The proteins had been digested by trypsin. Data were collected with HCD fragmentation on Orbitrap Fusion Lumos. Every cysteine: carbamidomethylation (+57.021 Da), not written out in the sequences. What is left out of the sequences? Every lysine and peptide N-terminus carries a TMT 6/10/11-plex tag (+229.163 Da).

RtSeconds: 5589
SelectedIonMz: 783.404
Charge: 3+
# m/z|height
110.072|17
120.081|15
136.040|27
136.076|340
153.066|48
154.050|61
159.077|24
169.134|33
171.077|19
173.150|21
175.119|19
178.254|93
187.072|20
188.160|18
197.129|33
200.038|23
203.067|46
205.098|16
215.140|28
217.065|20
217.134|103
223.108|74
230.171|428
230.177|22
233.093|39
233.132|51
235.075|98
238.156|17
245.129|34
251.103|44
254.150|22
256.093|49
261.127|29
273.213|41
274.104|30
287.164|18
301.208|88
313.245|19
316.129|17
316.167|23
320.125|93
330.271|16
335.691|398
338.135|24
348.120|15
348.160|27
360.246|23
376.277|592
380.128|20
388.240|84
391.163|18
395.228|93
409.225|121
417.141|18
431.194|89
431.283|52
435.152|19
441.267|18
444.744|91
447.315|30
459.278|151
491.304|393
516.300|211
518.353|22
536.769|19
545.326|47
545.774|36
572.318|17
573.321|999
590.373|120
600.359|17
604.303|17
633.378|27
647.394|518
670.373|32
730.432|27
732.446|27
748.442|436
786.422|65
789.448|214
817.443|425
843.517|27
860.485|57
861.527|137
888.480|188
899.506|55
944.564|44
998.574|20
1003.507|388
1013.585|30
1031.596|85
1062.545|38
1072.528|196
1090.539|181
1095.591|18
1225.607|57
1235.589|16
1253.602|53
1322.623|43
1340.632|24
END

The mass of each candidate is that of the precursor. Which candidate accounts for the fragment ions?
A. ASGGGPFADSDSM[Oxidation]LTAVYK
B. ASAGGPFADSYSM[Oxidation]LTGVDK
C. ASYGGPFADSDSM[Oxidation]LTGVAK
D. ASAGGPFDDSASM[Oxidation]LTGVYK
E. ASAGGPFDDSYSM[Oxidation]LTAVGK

Answer: B, ASAGGPFADSYSM[Oxidation]LTGVDK.

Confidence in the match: 0.99
Assigned peaks: {"y1": 376.277, "y2": 491.304, "y3": 590.373, "y4": 647.394, "y5": 748.442, "y6": 861.527, "y8": 1095.591, "b1": 301.208, "b2": 388.240, "b3": 459.278, "b4": 516.300, "b5": 573.321, "b6": 670.373, "b7": 817.443, "b8": 888.480, "b9": 1003.507, "b10": 1090.539, "b11": 1253.602, "b12": 1340.632, "y5-H2O": 730.432, "y6-H2O": 843.517, "y7-CH4SO": 944.564, "y8-CH4SO": 1031.596, "b3-H2O": 441.267, "b10-H2O": 1072.528, "b11-H2O": 1235.589, "b12-H2O": 1322.623, "a1": 273.213, "a2": 360.246, "a3": 431.283, "a5": 545.326, "a7": 789.448, "a8": 860.485, "a10": 1062.545, "a11": 1225.607, "SA internal": 159.077, "AD internal": 187.072, "LT-H2O internal": 197.129, "DS internal": 203.067, "LT internal": 215.140, "SM[Oxidation]-H2O internal": 217.065, "PF-CO internal": 217.134, "SY-CO internal": 223.108, "SY-H2O internal": 233.093, "M[Oxidation]L-CO internal": 233.132, "SM[Oxidation] internal": 235.075, "PF internal": 245.129, "SY internal": 251.103, "ADS-H2O internal": 256.093, "M[Oxidation]L internal": 261.127, "ADS internal": 274.104, "PFA internal": 316.167, "SYS-H2O internal": 320.125, "SYS internal": 338.135, "SM[Oxidation]L internal": 348.160, "PFAD internal": 431.194, "immonium F": 120.081, "immonium Y": 136.076, "cleaved tag": 230.171}